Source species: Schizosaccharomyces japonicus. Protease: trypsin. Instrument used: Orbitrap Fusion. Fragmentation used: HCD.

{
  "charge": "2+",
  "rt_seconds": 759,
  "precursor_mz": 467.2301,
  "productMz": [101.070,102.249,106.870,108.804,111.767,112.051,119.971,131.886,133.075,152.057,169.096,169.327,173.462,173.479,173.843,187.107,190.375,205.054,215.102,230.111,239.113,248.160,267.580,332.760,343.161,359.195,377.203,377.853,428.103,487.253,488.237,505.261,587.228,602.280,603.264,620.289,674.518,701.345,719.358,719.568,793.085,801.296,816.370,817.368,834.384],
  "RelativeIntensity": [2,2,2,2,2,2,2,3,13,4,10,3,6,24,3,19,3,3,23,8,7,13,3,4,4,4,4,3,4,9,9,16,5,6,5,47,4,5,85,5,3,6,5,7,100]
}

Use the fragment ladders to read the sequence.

The precursor m/z of 467.2301 at charge 2+ translates to a neutral mass of 932.446 Da.

y series (read from the C-terminus; start 19.018, water plus a proton):
y2 248.160: +229.142 = tentatively K + T, order unknown
y3 377.203: +129.043 = E
y4 505.261: +128.058 = Q
y5 620.289: +115.028 = D
y6 719.358: +99.069 = V
y7 834.384: +115.026 = D
From the last y ion up to MH+: 99.07 = V

Together the steps give VDVDQE(229.142 Da), with each open stretch written as its mass.

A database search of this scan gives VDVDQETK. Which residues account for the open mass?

229.142 Da is TK, whose residues add up to 229.143.
Calculated mass 932.445 Da; observed 932.446 Da.

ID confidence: confident, 99%
Fragment annotation: 248.16 is y2, 377.20 is y3, 505.26 is y4, 620.29 is y5, 719.36 is y6, 834.38 is y7, 215.10 is b2, 359.20 is y3-H2O, 487.25 is y4-H2O, 488.24 is y4-NH3, 602.28 is y5-H2O, 603.26 is y5-NH3, 701.35 is y6-H2O, 816.37 is y7-H2O, 187.11 is a2, 343.16 is internal VDQ, 101.07 is Imm-Q